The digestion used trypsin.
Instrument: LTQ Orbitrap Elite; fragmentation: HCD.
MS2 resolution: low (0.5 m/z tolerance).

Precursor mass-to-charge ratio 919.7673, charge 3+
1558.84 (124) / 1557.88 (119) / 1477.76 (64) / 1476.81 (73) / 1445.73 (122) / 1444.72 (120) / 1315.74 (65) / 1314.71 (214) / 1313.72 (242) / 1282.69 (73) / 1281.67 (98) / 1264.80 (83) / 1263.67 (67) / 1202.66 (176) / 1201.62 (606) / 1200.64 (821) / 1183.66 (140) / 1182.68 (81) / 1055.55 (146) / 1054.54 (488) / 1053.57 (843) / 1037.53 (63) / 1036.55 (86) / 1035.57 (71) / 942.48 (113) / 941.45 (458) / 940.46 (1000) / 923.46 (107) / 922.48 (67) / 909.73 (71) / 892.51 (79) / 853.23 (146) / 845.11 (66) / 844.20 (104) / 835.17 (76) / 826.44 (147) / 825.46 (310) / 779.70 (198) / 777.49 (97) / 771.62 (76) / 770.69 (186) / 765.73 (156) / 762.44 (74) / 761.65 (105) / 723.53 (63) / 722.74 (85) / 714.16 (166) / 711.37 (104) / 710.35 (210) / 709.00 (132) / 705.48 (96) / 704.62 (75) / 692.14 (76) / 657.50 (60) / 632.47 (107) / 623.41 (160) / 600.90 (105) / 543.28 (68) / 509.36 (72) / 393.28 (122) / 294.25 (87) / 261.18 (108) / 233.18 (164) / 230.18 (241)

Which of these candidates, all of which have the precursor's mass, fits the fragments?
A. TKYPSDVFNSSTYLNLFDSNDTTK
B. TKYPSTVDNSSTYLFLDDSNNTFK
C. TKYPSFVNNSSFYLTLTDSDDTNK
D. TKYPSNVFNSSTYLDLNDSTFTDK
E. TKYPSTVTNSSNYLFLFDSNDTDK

(B)

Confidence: 0.99
Ion assignments: 230.18 b2; 294.25 y2; 393.28 b3; 509.36 y4; 600.90 y10++; 623.41 y5; 632.47 b12-H2O++; 657.50 y11++; 710.35 y6; 711.37 y6 M+1; 722.74 b13++; 770.69 b14-H2O++; 777.49 b7; 779.70 b14++; 825.46 y7; 826.44 y7 M+1; 844.20 b15-H2O++; 853.23 b15++; 892.51 b8; 909.73 b16++; 922.48 y8-H2O; 923.46 y8-NH3; 940.46 y8; 941.45 y8 M+1; 1035.57 y9-H2O; 1036.55 y9-NH3; 1037.53 y9-NH3 M+1; 1053.57 y9; 1054.54 y9 M+1; 1200.64 y10; 1201.62 y10 M+1; 1263.67 b12-H2O; 1264.80 y22++; 1281.67 b12; 1282.69 b12 M+1; 1313.72 y11; 1314.71 y11 M+1; 1444.72 b13; 1445.73 b13 M+1; 1476.81 y12; 1477.76 y12 M+1; 1557.88 b14; 1558.84 b14 M+1